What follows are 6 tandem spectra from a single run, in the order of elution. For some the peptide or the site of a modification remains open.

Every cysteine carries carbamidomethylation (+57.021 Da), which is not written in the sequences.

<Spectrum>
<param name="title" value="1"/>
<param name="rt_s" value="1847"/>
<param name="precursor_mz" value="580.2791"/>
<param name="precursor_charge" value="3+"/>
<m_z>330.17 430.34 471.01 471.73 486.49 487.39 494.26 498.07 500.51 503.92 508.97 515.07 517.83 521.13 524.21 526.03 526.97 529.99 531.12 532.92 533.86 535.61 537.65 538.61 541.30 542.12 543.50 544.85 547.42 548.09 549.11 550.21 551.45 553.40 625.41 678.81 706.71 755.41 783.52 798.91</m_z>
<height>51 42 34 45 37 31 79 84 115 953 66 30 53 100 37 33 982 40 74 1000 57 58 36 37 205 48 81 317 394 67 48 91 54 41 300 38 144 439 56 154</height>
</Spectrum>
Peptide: unknown

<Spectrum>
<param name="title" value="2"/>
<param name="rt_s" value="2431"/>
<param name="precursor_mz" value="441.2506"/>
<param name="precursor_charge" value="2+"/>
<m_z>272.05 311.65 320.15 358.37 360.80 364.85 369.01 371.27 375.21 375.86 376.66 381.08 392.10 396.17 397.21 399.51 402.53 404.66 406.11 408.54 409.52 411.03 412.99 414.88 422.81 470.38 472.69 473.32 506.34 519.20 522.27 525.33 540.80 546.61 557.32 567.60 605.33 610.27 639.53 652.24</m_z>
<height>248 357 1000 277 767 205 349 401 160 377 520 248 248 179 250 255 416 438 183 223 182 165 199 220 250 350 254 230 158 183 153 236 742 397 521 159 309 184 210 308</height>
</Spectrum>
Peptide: no confident match

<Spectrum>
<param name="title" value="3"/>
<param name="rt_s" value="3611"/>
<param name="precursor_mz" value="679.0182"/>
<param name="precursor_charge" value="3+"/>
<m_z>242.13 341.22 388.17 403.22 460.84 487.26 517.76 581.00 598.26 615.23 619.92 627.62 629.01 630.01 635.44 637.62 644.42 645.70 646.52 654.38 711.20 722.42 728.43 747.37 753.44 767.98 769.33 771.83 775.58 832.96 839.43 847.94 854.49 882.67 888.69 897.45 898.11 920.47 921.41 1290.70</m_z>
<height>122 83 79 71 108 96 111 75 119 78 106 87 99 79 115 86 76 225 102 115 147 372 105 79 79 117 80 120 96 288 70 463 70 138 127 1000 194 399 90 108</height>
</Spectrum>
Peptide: IAGVCPQANVQFDFLTVR, probability 90%
Protein match: ABC-type organic anion transporter ABCA8B (Abca8b, Q8K440)
Matched peaks: 635.44 [y5], 897.45 [y7], 619.92 [y10++], 767.98 [y13++], 847.94 [y14++], 242.13 [b3], 341.22 [b4], 598.26 [b6], 888.69 [y15-H2O++], 769.33 [a8]

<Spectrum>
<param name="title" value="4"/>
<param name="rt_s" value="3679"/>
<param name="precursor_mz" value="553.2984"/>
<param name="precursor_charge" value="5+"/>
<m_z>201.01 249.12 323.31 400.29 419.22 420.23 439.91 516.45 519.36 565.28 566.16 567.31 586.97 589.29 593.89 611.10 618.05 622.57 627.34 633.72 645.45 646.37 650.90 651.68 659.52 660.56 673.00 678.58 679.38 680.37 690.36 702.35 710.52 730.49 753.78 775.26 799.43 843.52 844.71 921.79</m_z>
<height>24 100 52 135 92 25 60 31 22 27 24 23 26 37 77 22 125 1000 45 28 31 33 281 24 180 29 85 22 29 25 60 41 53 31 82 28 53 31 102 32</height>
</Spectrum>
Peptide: YLDLELHFGTQKPPKPVPGPEPFR, probability 98%
Matched peaks: 419.22 [y3], 645.45 [y5], 323.31 [y5++], 702.35 [y6], 799.43 [y7], 400.29 [y7++], 673.00 [y18+++], 753.78 [y20+++], 516.45 [b8++], 622.57 [b16+++], 249.12 [a2], 659.52 [y12++ or b11++], 420.23 [y3 M+1]

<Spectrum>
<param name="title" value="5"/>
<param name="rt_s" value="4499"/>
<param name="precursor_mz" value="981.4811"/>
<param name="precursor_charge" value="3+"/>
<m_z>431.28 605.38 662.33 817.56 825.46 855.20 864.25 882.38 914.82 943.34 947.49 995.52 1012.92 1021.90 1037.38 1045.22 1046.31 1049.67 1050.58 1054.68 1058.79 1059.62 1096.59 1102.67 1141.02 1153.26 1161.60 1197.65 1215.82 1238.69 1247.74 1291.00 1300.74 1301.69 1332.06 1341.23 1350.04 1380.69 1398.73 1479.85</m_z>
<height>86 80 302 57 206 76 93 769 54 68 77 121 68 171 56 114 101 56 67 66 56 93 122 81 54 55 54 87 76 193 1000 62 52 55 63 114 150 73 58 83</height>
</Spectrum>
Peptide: FTSIPAAFWYTIVTM[+15.9949]TTLGYGDM[+15.9949]VPK, probability 85%; or FTSIPASFWYTIVTMTTLGYGDM[+15.9949]VPK, probability 5%
Matched peaks for the leading candidate: 605.38 [y5], 662.33 [y6], 825.46 [y7], 882.38 [y8], 995.52 [y9], 1096.59 [y10], 1197.65 [y11], 1054.68 [y18++], 1247.74 [y22++], 1059.62 [b19++], 1141.02 [b20++], 1300.74 [b23++], 1350.04 [b24++], 1238.69 [y22-H2O++], 431.28 [b4-H2O], 817.56 [b8-H2O], 1380.69 [b12-H2O], 1479.85 [b13-H2O], 1050.58 [b19-H2O++], 1341.23 [b24-H2O++]

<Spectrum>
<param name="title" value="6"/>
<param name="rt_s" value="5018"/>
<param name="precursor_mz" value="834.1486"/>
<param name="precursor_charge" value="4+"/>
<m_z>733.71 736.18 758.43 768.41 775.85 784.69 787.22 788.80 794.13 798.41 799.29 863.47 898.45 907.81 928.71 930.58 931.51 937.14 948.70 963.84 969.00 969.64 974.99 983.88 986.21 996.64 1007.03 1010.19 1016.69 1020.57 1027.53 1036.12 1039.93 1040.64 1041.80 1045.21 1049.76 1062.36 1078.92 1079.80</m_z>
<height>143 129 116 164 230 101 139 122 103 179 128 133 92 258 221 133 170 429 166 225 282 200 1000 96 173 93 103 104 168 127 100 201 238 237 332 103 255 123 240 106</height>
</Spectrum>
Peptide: no peptide assigned

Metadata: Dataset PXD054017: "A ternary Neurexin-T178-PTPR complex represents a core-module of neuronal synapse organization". The study's record names Mus musculus and Rattus norvegicus. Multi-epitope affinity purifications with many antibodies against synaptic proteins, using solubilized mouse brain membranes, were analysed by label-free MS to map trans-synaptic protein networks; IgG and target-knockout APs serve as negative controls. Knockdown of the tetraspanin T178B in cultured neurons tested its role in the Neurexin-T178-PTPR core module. The sample: material: brain membrane fraction; treatment: affinity purification with anti-NRX1A; method: Orbitrap Elite, CID top10. Enzymatic digestion was performed using trypsin. Fragmentation: CID. Fragment m/z values are accurate only to about 0.5.